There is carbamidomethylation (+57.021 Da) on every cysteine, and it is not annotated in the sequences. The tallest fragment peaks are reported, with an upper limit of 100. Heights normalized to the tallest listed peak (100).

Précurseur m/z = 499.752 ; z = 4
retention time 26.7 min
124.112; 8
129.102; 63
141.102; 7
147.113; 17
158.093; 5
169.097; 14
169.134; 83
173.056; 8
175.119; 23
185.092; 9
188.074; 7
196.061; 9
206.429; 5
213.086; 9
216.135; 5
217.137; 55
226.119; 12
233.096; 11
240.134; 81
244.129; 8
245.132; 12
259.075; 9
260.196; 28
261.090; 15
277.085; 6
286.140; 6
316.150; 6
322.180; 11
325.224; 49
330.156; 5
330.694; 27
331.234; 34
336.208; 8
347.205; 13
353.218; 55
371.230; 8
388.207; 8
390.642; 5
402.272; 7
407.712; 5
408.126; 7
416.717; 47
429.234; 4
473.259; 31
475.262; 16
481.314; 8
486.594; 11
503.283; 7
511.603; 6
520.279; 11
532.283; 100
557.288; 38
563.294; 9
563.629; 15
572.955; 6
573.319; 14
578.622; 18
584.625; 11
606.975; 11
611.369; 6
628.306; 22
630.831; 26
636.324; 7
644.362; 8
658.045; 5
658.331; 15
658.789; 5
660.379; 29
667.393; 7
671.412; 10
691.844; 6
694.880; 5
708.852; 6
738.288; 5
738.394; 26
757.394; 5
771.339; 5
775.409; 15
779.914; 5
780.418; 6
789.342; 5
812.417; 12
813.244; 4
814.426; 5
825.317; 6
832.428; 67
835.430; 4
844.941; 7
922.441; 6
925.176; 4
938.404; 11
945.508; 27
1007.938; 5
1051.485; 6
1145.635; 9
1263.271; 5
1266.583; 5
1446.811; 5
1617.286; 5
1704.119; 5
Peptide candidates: {"LMEM(+15.99)SKDSLLGDKGQTAR": "98%"}
Modified residues: oxidation on M4
Monoisotopic mass: 1994.9765 Da
Intensity explained: 47%
Protein's organism: Homo sapiens
Measured neutral mass: 1994.979 Da
Fragment annotation: y1-NH3 (158.093); internal-GD (173.056); y1 (175.119); internal-SK (216.135); a2 (217.137); internal-ME-CO (233.096); internal-KD (244.129); b2 (245.132); internal-EM(+15.99)-H2O (259.075); internal-ME (261.090); internal-EM(+15.99) (277.085); internal-LGD (286.140); internal-DSL (316.150); y6-NH3^2 (322.180); y6^2 (330.694); y3 (347.205); internal-SLLG (371.230); y7^2 (388.207); y8-H2O^2 (407.712); internal-MEM(+15.99) (408.126); y8^2 (416.717); internal-DSLL (429.234); y9^2 (473.259); y4 (475.262); y5 (532.283); y11^2 (573.319); y16^3 (584.625); y17^3 (628.306); y12^2 (630.831); y6 (660.379); y13^2 (694.880); y14^2 (738.394); y7-H2O (757.394); y7 (775.409); y8-H2O (814.426); y8 (832.428); b8 (938.404); y9 (945.508); b9 (1051.485); y11 (1145.635)

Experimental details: Origin (species): Homo sapiens. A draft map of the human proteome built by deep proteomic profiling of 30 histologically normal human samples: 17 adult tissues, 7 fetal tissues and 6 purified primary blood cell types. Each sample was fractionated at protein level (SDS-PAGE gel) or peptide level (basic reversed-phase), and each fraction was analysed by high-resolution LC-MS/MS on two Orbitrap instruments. Conditions of this sample: clinical group: histologically normal; time: fetal; material: ovary; extract: basic reversed-phase peptide fractionation; method: basic reversed-phase fractionation, LTQ Orbitrap Elite; fraction: 21. The digestion used trypsin. The fragments were produced by HCD.